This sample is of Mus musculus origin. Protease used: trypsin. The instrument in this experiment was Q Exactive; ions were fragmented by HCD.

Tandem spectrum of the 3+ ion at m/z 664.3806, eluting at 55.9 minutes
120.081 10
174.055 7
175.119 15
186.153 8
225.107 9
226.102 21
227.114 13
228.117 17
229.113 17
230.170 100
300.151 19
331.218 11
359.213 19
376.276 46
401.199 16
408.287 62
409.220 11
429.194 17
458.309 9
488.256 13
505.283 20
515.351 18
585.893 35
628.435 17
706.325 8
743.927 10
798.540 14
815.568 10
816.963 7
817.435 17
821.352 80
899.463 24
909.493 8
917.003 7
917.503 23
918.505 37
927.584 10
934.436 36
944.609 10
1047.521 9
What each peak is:
376.276  y1
815.568  y5
408.287  y5^2+
944.609  y6
585.893  y8^2+
816.963  y11^2+
359.213  b1
488.256  b2
706.325  b3
821.352  b4
934.436  b5
1047.521  b6
515.351  y2-NH3
628.435  y3-NH3
798.540  y5-NH3
927.584  y6-NH3
743.927  y10-NH3^2+
331.218  a1
230.170  whole tag
Plausible peptides:
#1 (tmt)-EEW(diox)DIIEGLIRK(tmt)	90%
PTMs: a TMT 6/10/11-plex tag on the N-terminus, dioxidation on W3 and a TMT 6/10/11-plex tag on K12 | Precursor mass error: +3.0 ppm | Intensity explained: 61% | Cleavages seen: 8 of 11 | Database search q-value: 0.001 | Observed mass: 1990.120 Da | Residues the ladder does not order: G8-R11